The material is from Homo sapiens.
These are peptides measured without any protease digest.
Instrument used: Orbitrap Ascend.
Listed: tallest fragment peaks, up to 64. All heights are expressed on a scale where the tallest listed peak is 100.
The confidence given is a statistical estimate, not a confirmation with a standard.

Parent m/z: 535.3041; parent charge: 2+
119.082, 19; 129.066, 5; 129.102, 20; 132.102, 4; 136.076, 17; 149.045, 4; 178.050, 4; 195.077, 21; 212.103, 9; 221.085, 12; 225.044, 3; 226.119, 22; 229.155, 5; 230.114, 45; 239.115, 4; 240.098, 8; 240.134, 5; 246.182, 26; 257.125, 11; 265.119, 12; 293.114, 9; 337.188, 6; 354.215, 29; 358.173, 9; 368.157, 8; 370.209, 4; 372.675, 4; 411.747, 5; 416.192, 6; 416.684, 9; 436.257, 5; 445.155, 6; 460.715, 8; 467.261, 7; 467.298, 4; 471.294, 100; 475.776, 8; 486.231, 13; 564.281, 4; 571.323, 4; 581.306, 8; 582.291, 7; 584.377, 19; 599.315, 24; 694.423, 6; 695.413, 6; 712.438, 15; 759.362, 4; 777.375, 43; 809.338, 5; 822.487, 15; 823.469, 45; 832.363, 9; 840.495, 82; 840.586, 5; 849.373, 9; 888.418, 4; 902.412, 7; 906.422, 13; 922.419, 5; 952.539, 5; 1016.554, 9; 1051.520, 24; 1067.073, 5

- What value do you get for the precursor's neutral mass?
  1068.594 Da. Working: subtract the proton mass 1.00728 from the m/z, then multiply by 2.

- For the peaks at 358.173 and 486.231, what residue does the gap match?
  They sit 128.058 apart, and that matches glutamine (Q) (residue mass 128.059).

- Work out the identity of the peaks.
  b(2)-H2O = 212.103; PQ internal = 226.119; y(2)-NH3 = 229.155; b(2) = 230.114; y(2) = 246.182; QQ internal = 257.125; PQK internal = 354.215; b(3) = 358.173; QQL internal = 370.209; QQLP internal = 467.261; LPQK internal = 467.298; y(4) = 471.294; b(4) = 486.231; a(5) = 571.323; b(5)-H2O = 581.306; b(5)-NH3 = 582.291; y(5) = 584.377; b(5) = 599.315; y(6)-NH3 = 695.413; y(6) = 712.438; y(7)-NH3 = 823.469; y(7) = 840.495

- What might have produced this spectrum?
  TQQQLPQKV
Confidence: 0.99

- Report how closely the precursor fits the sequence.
  m/z calculated: 535.3037. Resulting error: +0.8 ppm.

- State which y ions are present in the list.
  y2, y4, y5, y6 and y7.